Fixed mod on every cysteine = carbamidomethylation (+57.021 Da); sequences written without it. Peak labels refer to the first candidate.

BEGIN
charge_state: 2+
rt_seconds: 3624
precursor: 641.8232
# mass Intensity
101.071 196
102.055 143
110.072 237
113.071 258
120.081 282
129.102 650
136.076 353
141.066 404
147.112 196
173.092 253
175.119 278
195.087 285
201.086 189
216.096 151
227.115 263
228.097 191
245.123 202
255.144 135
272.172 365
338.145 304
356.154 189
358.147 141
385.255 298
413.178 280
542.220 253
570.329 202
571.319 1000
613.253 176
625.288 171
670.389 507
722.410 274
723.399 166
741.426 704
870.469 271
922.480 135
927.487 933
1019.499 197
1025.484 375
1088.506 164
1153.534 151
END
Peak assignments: {"175.119": "y1", "272.172": "y2", "385.255": "y3", "571.319": "y5", "670.389": "y6", "741.426": "y7", "870.469": "y8", "927.487": "y9", "141.066": "b2", "228.097": "b3", "356.154": "b4", "413.178": "b5", "542.220": "b6", "613.253": "b7", "255.144": "y2-NH3", "338.145": "b4-H2O", "113.071": "a2", "173.092": "int. EA-CO", "201.086": "int. EA", "216.096": "int. SQ", "101.071": "immonium Q", "102.055": "immonium E"}
First choice: (+26)-GGSQGEAVGELPR
Confidence in the match: 0.90
PTMs: an acetaldehyde adduct on the N-terminus
Monoisotopic mass: 1281.6313 Da
Error: +0.4 ppm
Share of listed intensity explained: 63%
Bond coverage: 10 of 12

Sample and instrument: Species of origin: Mus musculus. Sample conditions: material: whole brain lysate immunoprecipitate; treatment: anti-Gαo IP, GTPγS; dose: 100 µM nucleotide; extract: gel plug in-gel tryptic digest. Protease for the digest: trypsin. Source instrument: Q Exactive Plus.